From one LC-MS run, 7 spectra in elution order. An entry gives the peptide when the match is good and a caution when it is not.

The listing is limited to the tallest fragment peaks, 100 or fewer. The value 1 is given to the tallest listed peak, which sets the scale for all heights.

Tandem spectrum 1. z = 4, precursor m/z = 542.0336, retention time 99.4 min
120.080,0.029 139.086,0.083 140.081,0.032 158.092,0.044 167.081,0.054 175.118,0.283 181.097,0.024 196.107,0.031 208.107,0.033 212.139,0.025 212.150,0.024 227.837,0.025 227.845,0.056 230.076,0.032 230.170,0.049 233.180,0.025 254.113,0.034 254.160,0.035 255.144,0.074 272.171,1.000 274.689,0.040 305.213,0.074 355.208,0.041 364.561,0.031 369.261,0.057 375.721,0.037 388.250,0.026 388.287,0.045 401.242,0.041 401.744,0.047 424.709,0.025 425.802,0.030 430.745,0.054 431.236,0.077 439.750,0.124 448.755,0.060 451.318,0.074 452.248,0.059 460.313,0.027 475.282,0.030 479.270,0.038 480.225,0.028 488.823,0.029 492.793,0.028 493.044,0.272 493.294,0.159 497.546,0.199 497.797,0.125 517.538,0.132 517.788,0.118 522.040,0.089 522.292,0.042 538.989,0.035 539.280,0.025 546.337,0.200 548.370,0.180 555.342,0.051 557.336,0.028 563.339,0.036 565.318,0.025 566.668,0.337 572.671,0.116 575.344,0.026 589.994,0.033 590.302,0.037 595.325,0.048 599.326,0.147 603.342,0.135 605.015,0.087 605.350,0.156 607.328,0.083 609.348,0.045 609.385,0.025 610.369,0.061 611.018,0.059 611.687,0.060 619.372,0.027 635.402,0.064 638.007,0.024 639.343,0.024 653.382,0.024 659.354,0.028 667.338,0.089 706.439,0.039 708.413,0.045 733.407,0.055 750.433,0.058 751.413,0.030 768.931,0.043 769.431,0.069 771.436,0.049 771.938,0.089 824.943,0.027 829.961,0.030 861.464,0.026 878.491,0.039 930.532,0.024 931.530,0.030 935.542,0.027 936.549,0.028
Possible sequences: {"[TMTpro]-K[TMTpro]LS[Phospho]GDQPAART[Phospho]PR": "confident, 99%"}
Calculated mass: 2164.1052 Da; Bond coverage: 6 of 12
Annotated peaks: 175.118 [y(1)], 272.171 [y(2)], 424.709 [y(7)^2], 369.261 [b(1)^2], 425.802 [b(2)^2], 595.325 [b(5)^2], 659.354 [b(6)^2], 158.092 [y(1)-17], 254.160 [y(2)-18], 255.144 [y(2)-17], 355.208 [y(3)-98], 653.382 [y(6)-98], 750.433 [y(7)-98], 375.721 [y(7)-98^2], 878.491 [y(8)-98], 439.750 [y(8)-98^2], 480.225 [y(8)-17^2], 460.313 [b(3)-98^2], 488.823 [b(4)-98^2], 546.337 [b(5)-98^2], 610.369 [b(6)-98^2], 517.538 [precursor-98^4], 305.213 [intact tag], 517.788 [precursor-98^4+i]

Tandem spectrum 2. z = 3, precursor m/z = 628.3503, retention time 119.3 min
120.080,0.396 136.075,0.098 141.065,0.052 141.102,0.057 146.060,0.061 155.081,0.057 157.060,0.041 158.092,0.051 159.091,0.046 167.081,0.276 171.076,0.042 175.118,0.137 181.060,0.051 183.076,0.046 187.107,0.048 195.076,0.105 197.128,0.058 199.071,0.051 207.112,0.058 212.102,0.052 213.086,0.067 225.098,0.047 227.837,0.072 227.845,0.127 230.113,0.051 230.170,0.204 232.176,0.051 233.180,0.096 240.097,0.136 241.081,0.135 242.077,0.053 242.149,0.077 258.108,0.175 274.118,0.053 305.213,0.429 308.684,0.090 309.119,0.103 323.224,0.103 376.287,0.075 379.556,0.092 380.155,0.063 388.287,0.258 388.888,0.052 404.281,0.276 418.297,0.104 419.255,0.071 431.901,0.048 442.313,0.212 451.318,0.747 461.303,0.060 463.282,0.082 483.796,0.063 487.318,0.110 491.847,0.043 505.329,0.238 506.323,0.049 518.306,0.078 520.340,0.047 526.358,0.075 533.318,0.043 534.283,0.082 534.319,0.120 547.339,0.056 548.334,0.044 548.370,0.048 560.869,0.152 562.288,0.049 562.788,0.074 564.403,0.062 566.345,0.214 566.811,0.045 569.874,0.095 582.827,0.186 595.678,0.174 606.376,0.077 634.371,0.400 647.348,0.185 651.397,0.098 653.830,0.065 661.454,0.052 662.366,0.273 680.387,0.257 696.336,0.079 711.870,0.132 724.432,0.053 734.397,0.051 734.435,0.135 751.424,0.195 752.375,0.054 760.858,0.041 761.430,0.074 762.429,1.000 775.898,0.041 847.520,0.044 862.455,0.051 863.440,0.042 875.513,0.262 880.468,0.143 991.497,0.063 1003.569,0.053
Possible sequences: {"[TMTpro]-VTEQIQEANDK[TMTpro]": "confident, 99%"}
Calculated mass: 1882.0293 Da; Bond coverage: 10 of 10
Annotated peaks: 451.318 [y(1)], 566.345 [y(2)], 680.387 [y(3)], 751.424 [y(4)], 880.468 [y(5)], 404.281 [b(1)], 505.329 [b(2)], 634.371 [b(3)], 762.429 [b(4)], 875.513 [b(5)], 1003.569 [b(6)], 548.334 [y(2)-18], 734.397 [y(4)-17], 862.455 [y(5)-18], 863.440 [y(5)-17], 991.497 [y(6)-17], 487.318 [b(2)-18], 376.287 [a(1)], 606.376 [a(3)], 734.435 [a(4)], 847.520 [a(5)], 305.213 [intact tag]

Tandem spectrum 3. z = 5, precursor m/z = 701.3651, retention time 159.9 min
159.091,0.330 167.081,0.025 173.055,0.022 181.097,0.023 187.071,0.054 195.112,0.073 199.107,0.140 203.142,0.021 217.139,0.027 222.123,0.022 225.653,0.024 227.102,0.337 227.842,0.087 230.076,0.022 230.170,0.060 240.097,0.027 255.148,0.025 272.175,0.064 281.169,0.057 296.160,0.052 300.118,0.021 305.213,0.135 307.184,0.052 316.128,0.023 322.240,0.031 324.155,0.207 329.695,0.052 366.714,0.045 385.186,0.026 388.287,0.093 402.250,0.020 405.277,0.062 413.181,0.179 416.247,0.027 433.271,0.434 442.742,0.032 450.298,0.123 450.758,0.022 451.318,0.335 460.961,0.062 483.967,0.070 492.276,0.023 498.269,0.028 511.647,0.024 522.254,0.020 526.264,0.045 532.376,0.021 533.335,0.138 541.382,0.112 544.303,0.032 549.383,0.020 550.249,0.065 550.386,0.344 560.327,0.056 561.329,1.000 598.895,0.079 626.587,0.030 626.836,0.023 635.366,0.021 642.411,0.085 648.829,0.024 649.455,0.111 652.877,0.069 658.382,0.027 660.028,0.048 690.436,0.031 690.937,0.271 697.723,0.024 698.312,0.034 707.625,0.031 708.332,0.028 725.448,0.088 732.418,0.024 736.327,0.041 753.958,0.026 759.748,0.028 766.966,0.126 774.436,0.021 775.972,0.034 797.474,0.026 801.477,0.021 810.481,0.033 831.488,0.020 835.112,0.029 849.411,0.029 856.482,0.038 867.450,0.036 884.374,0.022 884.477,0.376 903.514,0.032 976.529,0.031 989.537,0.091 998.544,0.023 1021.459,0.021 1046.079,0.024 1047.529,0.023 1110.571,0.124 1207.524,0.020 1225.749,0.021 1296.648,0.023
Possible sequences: {"[TMTpro]-QQPPEPEWIGDGESTS[Phospho]PSDK[TMTpro]VVK[TMTpro]": "confident, 99%"}
Calculated mass: 3501.7850 Da; Bond coverage: 15 of 22
Annotated peaks: 451.318 [y(1)], 550.386 [y(2)], 649.455 [y(3)], 541.382 [y(4)^2], 598.895 [y(5)^2], 642.411 [y(6)^2], 690.937 [y(7)^2], 460.961 [y(7)^3], 774.436 [y(8)^2], 1047.529 [y(14)^2], 433.271 [b(1)], 561.329 [b(2)], 658.382 [b(3)], 884.477 [b(5)], 1110.571 [b(7)], 1296.648 [b(8)], 532.376 [y(2)-18], 725.448 [y(8)-98^2], 775.972 [y(9)-98^2], 998.544 [y(14)-98^2], 544.303 [b(2)-17], 867.450 [b(5)-17], 405.277 [a(1)], 533.335 [a(2)], 856.482 [a(5)], 173.055 [int GD], 187.071 [int GE], 195.112 [int PP], 199.107 [int PE-28], 227.102 [int PE], 230.076 [int GDG], 300.118 [int PSD], 316.128 [int EW], 324.155 [int PPE], 413.181 [int PEW], 526.264 [int PEWI], 550.249 [int PPEPE], 635.366 [int SDK[TMTpro]], 698.312 [int PEWIGD], 732.418 [int PSDK[TMTpro]], 736.327 [int PPEPEW], 831.488 [int PSDK[TMTpro]V], 159.091 [immonium W], 305.213 [intact tag]

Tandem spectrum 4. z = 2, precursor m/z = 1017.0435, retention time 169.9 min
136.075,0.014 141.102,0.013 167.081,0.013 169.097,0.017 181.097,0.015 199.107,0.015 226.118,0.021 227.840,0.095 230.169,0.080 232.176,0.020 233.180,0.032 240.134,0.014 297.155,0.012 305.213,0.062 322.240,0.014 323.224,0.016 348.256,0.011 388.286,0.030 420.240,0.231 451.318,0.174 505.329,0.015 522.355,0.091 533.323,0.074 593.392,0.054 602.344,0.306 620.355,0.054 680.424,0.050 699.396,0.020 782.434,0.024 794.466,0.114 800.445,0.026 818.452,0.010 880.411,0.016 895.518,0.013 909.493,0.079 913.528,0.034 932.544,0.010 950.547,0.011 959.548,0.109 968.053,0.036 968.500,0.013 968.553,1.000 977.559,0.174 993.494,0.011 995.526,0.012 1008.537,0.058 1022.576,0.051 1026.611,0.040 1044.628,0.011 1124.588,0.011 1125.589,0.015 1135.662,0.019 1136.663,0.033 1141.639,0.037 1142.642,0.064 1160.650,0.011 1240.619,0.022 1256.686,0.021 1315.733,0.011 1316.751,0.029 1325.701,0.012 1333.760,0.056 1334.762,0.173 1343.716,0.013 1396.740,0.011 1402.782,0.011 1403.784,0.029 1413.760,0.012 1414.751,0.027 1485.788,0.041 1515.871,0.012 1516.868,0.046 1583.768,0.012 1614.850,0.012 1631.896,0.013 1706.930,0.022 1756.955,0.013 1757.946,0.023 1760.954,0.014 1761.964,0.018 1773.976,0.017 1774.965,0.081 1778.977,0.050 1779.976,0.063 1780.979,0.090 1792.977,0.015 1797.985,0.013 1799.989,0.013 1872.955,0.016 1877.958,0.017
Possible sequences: {"[TMTpro]-DLS[Phospho]PTLIDNSAAK[TMTpro]": "confident, 99%"}
Calculated mass: 2032.0739 Da; Bond coverage: 11 of 12
Annotated peaks: 451.318 [y(1)], 522.355 [y(2)], 593.392 [y(3)], 680.424 [y(4)], 794.466 [y(5)], 909.493 [y(6)], 1022.576 [y(7)], 1135.662 [y(8)], 1333.760 [y(10)], 420.240 [b(1)], 533.323 [b(2)], 1124.588 [b(7)], 1402.782 [y(11)-98], 1515.871 [y(12)-98], 602.344 [b(3)-98], 699.396 [b(4)-98], 800.445 [b(5)-98], 880.411 [b(5)-18], 913.528 [b(6)-98], 993.494 [b(6)-18], 1026.611 [b(7)-98], 1141.639 [b(8)-98], 1413.760 [b(11)-98], 505.329 [a(2)], 968.053 [precursor-98^2], 305.213 [intact tag], 1125.589 [b(7)+i]

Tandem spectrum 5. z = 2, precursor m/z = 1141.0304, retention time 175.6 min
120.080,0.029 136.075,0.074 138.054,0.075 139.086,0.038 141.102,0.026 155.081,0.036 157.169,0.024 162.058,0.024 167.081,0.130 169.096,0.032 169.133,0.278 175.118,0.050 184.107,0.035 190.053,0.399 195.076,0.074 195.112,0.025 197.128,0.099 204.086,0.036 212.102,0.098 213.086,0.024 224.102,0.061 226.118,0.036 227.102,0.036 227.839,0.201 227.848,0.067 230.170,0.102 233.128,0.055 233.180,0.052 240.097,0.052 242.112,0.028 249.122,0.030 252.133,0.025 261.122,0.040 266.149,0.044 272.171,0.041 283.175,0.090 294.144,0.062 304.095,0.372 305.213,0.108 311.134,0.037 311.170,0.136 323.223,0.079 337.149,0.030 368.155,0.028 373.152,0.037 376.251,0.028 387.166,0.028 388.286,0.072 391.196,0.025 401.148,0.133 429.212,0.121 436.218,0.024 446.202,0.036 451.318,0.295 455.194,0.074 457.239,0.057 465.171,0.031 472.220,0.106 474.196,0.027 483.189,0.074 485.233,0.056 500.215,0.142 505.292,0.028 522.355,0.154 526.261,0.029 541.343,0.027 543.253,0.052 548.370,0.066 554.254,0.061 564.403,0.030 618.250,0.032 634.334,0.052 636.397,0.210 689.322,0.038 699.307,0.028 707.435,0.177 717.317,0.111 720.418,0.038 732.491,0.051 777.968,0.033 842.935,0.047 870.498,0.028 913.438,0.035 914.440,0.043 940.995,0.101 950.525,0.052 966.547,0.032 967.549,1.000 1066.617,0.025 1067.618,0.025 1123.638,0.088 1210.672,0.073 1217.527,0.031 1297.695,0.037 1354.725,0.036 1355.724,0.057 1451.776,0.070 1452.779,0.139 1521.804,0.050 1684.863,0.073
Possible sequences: {"[Acetyl]-M[Oxidation]NPVYS[Phospho]PGSSGVPYANAK[TMTpro]": "fairly confident, 95%"}
Calculated mass: 2280.0458 Da; Bond coverage: 16 of 17
Annotated peaks: 451.318 [y(1)], 522.355 [y(2)], 636.397 [y(3)], 707.435 [y(4)], 870.498 [y(5)], 967.549 [y(6)], 1066.617 [y(7)], 1123.638 [y(8)], 1210.672 [y(9)], 1297.695 [y(10)], 1354.725 [y(11)], 1451.776 [y(12)], 190.053 [b(1)], 304.095 [b(2)], 401.148 [b(3)], 500.215 [b(4)], 950.525 [y(6)-17], 240.097 [b(2)-64], 337.149 [b(3)-64], 436.218 [b(4)-64], 483.189 [b(4)-17], 162.058 [a(1)], 373.152 [a(3)], 472.220 [a(4)], 155.081 [int PG], 169.133 [int PV-28], 184.107 [int NP-28], 197.128 [int PV], 212.102 [int NP], 224.102 [int PGS-18], 233.128 [int PY-28], 242.112 [int PGS], 261.122 [int PY], 311.170 [int NPV], 446.202 [int PYAN], 485.233 [int PGSSGV], 136.075 [immonium Y], 305.213 [intact tag], 1067.618 [y(7)+i], 1355.724 [y(11)+i]

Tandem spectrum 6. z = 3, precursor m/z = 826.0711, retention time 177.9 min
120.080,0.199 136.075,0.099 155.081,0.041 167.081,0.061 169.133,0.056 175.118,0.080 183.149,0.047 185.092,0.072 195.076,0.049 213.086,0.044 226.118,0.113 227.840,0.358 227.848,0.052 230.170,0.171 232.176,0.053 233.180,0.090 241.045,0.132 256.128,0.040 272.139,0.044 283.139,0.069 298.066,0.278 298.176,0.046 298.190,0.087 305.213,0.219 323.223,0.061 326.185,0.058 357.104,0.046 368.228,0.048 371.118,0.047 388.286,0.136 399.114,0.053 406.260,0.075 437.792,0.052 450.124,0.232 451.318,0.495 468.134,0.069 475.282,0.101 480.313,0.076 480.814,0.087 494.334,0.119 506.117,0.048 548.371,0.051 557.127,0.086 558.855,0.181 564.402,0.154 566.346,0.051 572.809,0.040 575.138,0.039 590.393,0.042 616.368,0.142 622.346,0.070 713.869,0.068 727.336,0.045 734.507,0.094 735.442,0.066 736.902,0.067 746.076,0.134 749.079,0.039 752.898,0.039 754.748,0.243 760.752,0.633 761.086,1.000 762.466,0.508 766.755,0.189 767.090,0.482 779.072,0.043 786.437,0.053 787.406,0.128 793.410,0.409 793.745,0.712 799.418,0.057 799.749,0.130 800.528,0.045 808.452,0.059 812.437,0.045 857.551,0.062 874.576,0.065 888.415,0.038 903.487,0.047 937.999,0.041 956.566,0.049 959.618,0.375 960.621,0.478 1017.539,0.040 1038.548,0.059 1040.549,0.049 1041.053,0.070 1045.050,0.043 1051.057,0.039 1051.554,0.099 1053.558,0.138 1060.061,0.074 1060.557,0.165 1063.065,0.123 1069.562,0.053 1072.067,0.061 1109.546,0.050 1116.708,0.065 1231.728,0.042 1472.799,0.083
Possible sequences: {"[TMTpro]-TS[Phospho]FSVGS[Phospho]DDELGPIRK[TMTpro]": "fairly confident, 90%"}
Calculated mass: 2475.1945 Da; Bond coverage: 6 of 15
Annotated peaks: 451.318 [y(1)], 874.576 [y(5)], 437.792 [y(5)^2], 494.334 [y(6)^2], 1116.708 [y(7)], 558.855 [y(7)^2], 1231.728 [y(8)], 616.368 [y(8)^2], 406.260 [b(1)], 590.393 [y(2)-17], 800.528 [y(4)-17], 857.551 [y(5)-17], 1472.799 [y(11)-98], 736.902 [y(11)-98^2], 786.437 [y(12)-98^2], 903.487 [y(14)-98^2], 475.282 [b(2)-98], 622.346 [b(3)-98], 808.452 [b(5)-98], 888.415 [b(5)-18], 793.410 [precursor-98^3], 120.080 [immonium F], 305.213 [intact tag], 793.745 [precursor-98^3+i]

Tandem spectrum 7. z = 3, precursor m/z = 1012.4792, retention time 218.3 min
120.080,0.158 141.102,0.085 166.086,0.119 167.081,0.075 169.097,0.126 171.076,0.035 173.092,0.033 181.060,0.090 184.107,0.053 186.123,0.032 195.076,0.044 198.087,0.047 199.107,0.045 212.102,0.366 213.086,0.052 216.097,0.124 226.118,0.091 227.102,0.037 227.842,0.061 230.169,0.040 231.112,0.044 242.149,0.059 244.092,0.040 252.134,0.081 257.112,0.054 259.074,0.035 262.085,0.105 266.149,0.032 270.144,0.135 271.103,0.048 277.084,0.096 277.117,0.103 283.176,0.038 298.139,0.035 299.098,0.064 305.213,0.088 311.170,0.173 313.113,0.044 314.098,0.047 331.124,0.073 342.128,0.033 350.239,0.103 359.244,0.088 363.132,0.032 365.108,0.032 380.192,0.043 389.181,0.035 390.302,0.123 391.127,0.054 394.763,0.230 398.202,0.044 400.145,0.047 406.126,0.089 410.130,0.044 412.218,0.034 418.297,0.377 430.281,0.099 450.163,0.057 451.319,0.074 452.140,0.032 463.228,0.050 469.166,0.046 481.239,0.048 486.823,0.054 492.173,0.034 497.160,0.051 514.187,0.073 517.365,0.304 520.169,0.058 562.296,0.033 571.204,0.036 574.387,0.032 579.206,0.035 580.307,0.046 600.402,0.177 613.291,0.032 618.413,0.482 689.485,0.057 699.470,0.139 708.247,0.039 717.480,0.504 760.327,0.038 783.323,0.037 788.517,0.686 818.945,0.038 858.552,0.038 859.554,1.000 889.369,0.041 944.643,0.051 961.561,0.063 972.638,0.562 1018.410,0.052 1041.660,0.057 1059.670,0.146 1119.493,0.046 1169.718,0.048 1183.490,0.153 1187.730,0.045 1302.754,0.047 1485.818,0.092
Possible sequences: {"[TMTpro]-IVTVAAISQDSNPAT[Phospho]PNVSTNM[Oxidation]EEF": "leaning, 70%", "[TMTpro]-IVTVAAISQDS[Phospho]NPATPNVSTNM[Oxidation]EEF": "doubtful, 25%"}
Annotated peaks for the leading candidate: 166.086 [y(1)], 571.204 [y(4)], 1183.490 [y(10)], 418.297 [b(1)], 517.365 [b(2)], 618.413 [b(3)], 717.480 [b(4)], 788.517 [b(5)], 859.554 [b(6)], 972.638 [b(7)], 1059.670 [b(8)], 1187.730 [b(9)], 1302.754 [b(10)], 277.117 [y(2)-18], 1119.493 [y(10)-64], 600.402 [b(3)-18], 699.470 [b(4)-18], 1041.660 [b(8)-18], 1169.718 [b(9)-18], 1485.818 [b(12)-18], 390.302 [a(1)], 689.485 [a(4)], 944.643 [a(7)], 141.102 [int PA-28], 169.097 [int PA], 184.107 [int NP-28], 198.087 [int SQ-18], 212.102 [int NP], 216.097 [int SQ], 242.149 [int VAA], 244.092 [int QD], 259.074 [int M[Oxidation]E-18], 262.085 [int NM[Oxidation]], 277.084 [int M[Oxidation]E], 311.170 [int PNV], 313.113 [int SQD-18], 331.124 [int SQD], 363.132 [int TNM[Oxidation]], 391.127 [int NM[Oxidation]E], 398.202 [int PNVS], 406.126 [int M[Oxidation]EE], 450.163 [int STNM[Oxidation]], 492.173 [int TNM[Oxidation]E], 520.169 [int NM[Oxidation]EE], 613.291 [int PNVSTN], 120.080 [immonium F], 305.213 [intact tag]

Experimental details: The sample analysed here came from Homo sapiens. Conditions of this sample: method: TMTpro 18-plex, Orbitrap HCD MS2. Proteins were subjected to digestion with trypsin. The technique used to fragment the peptides was HCD.